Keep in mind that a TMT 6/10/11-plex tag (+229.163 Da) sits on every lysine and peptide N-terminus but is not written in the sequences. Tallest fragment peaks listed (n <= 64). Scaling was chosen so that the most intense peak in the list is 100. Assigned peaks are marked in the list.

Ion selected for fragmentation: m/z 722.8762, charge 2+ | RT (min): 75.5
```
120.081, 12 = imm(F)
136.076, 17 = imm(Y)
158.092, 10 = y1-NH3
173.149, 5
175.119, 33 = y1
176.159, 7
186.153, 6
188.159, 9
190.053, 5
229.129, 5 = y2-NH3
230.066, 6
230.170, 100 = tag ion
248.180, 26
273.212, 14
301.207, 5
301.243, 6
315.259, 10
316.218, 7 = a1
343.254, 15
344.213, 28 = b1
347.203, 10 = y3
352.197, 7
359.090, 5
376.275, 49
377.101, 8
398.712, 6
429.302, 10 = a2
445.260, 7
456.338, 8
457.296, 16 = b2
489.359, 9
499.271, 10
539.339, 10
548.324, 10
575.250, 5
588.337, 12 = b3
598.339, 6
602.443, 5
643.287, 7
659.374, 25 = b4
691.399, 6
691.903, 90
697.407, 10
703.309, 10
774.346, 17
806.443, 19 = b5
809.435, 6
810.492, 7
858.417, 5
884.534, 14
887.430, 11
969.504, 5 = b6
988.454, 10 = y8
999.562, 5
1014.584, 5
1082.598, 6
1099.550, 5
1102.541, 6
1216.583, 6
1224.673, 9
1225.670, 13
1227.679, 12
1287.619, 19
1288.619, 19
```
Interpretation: NIMAFYETAR (prob. 99%)
Calculated monoisotopic mass: 1443.7383 Da | Precursor error: -0.3 ppm | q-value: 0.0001 | Species: Drosophila melanogaster | Observed mass: 1443.738 Da

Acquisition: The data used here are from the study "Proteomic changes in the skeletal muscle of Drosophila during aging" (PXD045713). Organism: Drosophila melanogaster. Sample conditions: run type: fraction series; strain: w1118; material: thorax (skeletal muscle), male; mixed conditions: age 1 week and 8 weeks; fraction: 6. Protein cleavage by trypsin. The instrument was Orbitrap Fusion, and the fragmentation method was HCD.